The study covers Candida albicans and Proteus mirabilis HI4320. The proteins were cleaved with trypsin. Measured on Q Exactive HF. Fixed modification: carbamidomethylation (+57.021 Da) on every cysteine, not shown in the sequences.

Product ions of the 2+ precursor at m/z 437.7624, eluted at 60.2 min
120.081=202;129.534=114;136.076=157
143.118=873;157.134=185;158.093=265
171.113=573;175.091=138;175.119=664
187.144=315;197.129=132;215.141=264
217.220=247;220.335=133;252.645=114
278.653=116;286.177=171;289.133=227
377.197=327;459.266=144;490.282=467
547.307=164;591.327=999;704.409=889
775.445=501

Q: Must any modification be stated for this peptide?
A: No, none.

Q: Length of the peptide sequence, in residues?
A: Number of residues: 8.

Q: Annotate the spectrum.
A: y1 +R (175.12) | y3 +AM (377.20) | y4 +L (490.28) | y5 +T (591.33) | y6 +L (704.41) | y7 +A (775.45) | b2 +VA (171.11) | y1-NH3 (158.09) | y2-NH3 (289.13) | a2 (143.12) | int(LT-CO) (187.14) | int(LT-H2O) (197.13) | int(LT) (215.14) | int(ALT) (286.18)

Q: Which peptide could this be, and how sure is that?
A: VALTLAMR, secure

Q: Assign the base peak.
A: Ion y5 is the peak at m/z 591.327: the last 5 residues (TLAMR), charge 1+.

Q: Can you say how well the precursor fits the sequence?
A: Against the calculated m/z of 437.7626, the error is -0.4 ppm.

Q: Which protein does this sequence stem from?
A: Thymidine phosphorylase (deoA, B4EWA3, Proteus mirabilis), residues 57 to 64.

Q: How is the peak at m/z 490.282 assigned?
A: m/z 490.282 is labelled y4, which refers to the last 4 residues (LAMR), charge 1+.